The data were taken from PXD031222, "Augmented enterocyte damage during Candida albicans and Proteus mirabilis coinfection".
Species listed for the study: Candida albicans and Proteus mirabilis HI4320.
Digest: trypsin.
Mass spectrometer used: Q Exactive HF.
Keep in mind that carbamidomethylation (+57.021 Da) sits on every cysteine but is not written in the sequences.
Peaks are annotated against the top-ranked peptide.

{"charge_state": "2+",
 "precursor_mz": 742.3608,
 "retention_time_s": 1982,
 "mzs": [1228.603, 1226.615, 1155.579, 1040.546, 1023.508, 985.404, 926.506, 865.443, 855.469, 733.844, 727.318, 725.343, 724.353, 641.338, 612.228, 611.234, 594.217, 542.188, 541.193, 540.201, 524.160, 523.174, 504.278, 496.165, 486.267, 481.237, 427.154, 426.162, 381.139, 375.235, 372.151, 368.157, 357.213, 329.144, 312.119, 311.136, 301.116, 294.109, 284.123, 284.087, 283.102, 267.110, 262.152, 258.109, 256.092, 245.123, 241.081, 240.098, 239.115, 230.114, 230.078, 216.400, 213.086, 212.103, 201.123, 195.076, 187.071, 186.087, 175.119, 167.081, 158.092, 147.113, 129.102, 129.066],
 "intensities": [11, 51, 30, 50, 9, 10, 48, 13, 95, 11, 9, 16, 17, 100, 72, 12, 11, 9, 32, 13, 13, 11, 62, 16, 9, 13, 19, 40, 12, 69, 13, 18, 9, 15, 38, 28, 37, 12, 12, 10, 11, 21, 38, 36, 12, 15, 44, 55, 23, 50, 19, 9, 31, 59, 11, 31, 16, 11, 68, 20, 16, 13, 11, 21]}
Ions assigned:
  158.092 y1-NH3
  175.119 y1
  186.087 int NA
  187.071 int AD
  201.123 int LS
  230.078 int DN
  230.114 a2
  239.115 int TH
  240.098 b2-H2O
  241.081 b2-NH3
  245.123 y2-NH3
  258.109 b2
  262.152 y2
  267.110 int HE
  301.116 int ADN
  311.136 b3-H2O
  312.119 b3-NH3
  329.144 b3
  368.157 int THE
  372.151 int ADNA
  375.235 y3
  426.162 b4-H2O
  486.267 y4-H2O
  504.278 y4
  540.201 b5-H2O
  541.193 b5-NH3
  612.228 b6-NH3
  641.338 y5
  733.844 prec-NH3++
  855.469 y7
  926.506 y8
  1040.546 y9
  1155.579 y10
  1226.615 y11
Peptide call: QEADNALTHELSR
Estimated confidence: 99%
Runners-up: nothing close
Calculated mass: 1482.7063 Da
Precursor mass error: +0.5 ppm
Cleavages seen: 10 of 12
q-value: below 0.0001
From protein: RNA polymerase-associated protein RapA (rapA, B4F2H6)
Taxon: Proteus mirabilis
Stretches of unproven order: Q1-E2, L7-T8